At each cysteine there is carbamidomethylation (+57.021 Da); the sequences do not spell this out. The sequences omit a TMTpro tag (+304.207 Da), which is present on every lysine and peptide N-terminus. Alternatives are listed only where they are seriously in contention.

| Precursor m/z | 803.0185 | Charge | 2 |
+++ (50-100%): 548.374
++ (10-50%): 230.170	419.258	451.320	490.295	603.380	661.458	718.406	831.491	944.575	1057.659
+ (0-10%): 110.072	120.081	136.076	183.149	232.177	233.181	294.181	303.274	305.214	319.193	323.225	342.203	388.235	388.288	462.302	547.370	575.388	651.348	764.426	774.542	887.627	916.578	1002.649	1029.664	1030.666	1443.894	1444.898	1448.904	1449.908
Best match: NALDLLLPK
Posterior probability: 0.99
Modifications: only the fixed ones | Share of listed intensity explained: 82% | Bonds covered: 8 of 8 | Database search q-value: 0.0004 | Organism: Homo sapiens | Measured neutral mass: 1604.022 Da
Peak labels:
  548.37 y2
  944.58 b6
  718.41 b4
  831.49 b5
  1057.66 b7
  661.46 y3
  419.26 b1
  451.32 y1
  490.30 b2
  603.38 b3
  305.21 whole tag
  887.63 y5
  774.54 y4
  916.58 a6
  462.30 a2
  575.39 a3
  342.20 internal-LDL
  1030.67 a7 isotope
  1002.65 y6
  1029.66 a7

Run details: Species: Homo sapiens. The sample: material: cells; health: childhood B cell precursor acute lymphoblastic leukemia; extract: soluble protein after heat treatment; fraction: 55. Protease: trypsin. The spectra come from Q Exactive HF, and fragmentation was by HCD.